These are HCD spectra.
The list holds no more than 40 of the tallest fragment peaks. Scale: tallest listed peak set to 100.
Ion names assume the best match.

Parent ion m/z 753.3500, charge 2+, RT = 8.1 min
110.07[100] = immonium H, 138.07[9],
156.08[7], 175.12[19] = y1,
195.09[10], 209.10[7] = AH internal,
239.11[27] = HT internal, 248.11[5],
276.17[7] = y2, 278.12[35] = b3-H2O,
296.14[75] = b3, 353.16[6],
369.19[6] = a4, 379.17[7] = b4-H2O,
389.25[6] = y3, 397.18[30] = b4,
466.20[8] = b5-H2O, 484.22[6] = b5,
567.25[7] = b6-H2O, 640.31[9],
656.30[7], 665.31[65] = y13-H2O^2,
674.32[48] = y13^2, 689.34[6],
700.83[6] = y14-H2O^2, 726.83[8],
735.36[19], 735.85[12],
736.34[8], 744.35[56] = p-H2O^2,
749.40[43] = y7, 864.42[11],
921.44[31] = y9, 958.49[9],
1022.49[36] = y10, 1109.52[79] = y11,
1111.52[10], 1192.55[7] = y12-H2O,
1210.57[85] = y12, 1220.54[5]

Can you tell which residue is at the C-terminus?
R, that is, arginine.

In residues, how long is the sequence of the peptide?
It has 15 residues.

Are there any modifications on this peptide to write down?
None to report.

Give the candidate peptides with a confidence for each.
1. SAHTSTGDGTAMITR, 0.90

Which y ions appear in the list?
y1, y2, y3, y7, y9, y10, y11, y12 and y13.